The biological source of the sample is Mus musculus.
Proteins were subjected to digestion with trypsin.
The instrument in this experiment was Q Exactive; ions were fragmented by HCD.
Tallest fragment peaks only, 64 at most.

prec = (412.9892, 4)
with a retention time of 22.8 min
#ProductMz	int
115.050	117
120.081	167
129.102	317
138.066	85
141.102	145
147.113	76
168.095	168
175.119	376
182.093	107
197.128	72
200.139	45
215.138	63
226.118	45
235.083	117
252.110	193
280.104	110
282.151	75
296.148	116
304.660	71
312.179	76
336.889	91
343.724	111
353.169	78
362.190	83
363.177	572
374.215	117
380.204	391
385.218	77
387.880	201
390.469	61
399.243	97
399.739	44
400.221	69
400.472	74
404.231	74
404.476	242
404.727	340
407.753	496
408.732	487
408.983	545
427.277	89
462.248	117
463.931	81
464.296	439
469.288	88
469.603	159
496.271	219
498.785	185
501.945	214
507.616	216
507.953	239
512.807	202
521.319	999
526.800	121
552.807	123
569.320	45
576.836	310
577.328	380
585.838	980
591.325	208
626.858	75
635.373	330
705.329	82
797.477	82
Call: KNHVENLQK(gg)LRR [confident]
PTMs: a diglycine remnant of ubiquitin on K9; Calculated monoisotopic mass: 1647.9281 Da; Mass error: -0.3 ppm; Intensity explained: 66%; Observed mass: 1647.928 Da
Matched peaks: 175.119 y1, 182.093 b3-17(2+), 226.118 b2-17, 252.110 internal NH, 296.148 b5-17(2+), 304.660 b5(2+), 343.724 y4(2+), 353.169 b6-17(2+), 362.190 b3-18, 363.177 b3-17, 380.204 b3, 399.243 y5-17(2+), 407.753 y5(2+), 408.732 p-17(4+), 408.983 p-17(4+) iso1, 427.277 y3-17, 462.248 b4-17, 464.296 y6(2+), 469.603 y10(3+), 507.616 y11(3+), 507.953 y11(3+) iso1, 512.807 y7-17(2+), 521.319 y7(2+), 576.836 y8-18(2+), 577.328 y8-17(2+), 585.838 y8(2+), 626.858 y9-17(2+), 635.373 y9(2+), 705.329 b6-17, 797.477 y5-17